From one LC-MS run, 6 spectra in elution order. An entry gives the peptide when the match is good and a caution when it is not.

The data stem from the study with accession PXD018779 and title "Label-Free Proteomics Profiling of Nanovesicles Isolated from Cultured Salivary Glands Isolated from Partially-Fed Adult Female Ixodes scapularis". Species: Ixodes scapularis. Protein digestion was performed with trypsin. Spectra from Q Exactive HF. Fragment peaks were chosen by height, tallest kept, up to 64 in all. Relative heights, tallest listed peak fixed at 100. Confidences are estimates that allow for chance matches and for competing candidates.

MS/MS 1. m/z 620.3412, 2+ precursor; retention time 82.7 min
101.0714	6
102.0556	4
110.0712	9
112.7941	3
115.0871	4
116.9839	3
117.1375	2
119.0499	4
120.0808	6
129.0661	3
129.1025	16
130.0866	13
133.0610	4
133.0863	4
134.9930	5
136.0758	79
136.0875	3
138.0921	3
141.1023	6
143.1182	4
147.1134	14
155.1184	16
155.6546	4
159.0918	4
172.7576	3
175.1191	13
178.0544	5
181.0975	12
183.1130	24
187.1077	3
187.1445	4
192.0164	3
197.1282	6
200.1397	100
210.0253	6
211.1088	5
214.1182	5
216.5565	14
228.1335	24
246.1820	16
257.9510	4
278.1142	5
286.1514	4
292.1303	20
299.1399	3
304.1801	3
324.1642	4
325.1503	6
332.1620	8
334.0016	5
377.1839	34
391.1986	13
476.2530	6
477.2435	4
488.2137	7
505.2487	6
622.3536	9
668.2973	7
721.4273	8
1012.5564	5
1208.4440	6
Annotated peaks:
Imm-Q: 101.0714
y1-H2O: 129.1025
y1-NH3: 130.0866
Imm-Y: 136.0758
y1: 147.1134
a2: 200.1397
b2-NH3: 211.1088
internal VN: 214.1182
b2: 228.1335
y2: 246.1820
internal NY: 278.1142
internal YQ: 292.1303
internal VNY: 377.1839
b3: 391.1986
internal VNYV: 476.2530
y5: 622.3536
y6: 721.4273
y8: 1012.5564
Peptide call: NLYQVNYVVK
Match confidence: 85%
Lower-ranked matches: -
Formula: C58H90N14O16
Observed mass: 1238.668 Da

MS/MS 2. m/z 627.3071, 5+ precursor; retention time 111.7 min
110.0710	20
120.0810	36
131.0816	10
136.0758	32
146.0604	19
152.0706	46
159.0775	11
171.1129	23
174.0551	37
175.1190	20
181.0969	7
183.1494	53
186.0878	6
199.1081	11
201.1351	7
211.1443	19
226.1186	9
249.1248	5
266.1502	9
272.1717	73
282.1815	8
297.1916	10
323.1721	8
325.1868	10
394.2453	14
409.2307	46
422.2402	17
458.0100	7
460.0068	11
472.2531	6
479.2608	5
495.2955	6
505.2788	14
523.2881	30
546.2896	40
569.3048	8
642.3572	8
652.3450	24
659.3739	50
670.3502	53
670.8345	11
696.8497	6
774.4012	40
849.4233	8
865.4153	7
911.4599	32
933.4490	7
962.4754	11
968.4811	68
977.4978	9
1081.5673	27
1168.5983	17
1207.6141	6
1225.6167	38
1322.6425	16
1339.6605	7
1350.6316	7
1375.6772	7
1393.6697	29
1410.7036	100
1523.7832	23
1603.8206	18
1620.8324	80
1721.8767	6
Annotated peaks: nothing assigned
Peptide call: unknown
Observed mass: 3131.499 Da

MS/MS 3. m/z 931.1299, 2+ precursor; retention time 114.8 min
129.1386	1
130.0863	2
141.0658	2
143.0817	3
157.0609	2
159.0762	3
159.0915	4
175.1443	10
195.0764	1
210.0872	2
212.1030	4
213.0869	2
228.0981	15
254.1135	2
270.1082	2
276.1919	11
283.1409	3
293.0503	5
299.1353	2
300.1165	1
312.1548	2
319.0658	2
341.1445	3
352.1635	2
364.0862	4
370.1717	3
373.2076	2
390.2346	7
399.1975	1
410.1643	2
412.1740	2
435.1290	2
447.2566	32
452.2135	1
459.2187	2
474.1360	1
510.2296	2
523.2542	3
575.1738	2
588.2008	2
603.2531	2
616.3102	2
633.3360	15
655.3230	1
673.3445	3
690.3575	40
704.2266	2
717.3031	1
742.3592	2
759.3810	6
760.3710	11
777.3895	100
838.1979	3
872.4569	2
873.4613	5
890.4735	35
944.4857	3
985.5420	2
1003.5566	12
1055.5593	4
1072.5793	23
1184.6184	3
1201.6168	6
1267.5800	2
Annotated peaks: nothing assigned
Peptide call: unassigned
Observed mass: 1860.245 Da

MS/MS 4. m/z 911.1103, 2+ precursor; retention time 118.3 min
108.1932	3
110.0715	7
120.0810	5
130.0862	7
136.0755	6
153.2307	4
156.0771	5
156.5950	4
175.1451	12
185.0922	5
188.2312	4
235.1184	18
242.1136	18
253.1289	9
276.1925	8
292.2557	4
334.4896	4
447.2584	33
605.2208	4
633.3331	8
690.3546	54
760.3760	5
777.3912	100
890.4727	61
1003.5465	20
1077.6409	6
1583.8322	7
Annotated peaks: nothing assigned
Peptide call: not identified
Observed mass: 1820.206 Da

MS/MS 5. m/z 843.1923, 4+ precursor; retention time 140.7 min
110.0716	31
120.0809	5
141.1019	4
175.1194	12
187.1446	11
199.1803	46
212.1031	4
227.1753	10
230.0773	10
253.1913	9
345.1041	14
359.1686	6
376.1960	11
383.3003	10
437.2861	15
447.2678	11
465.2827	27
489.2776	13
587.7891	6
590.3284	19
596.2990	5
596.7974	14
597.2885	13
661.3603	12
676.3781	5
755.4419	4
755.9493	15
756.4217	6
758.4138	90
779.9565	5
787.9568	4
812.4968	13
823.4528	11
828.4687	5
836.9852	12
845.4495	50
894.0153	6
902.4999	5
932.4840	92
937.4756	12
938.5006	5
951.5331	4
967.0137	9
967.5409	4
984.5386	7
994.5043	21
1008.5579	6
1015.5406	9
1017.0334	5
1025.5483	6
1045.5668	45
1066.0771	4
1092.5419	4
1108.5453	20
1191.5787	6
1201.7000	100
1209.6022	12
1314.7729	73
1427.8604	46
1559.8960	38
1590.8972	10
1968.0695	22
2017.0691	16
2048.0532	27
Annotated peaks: nothing assigned
Peptide call: none found
Observed mass: 3368.740 Da

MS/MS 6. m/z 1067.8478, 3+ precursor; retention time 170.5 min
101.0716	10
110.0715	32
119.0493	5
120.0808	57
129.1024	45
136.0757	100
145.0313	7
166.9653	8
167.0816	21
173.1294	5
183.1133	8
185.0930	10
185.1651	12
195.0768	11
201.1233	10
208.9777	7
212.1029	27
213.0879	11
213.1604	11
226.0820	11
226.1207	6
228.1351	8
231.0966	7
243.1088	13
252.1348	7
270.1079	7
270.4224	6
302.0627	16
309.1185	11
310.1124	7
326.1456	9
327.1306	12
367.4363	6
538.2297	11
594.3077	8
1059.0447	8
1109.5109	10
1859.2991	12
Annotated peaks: nothing assigned
Peptide call: unidentified
Observed mass: 3200.522 Da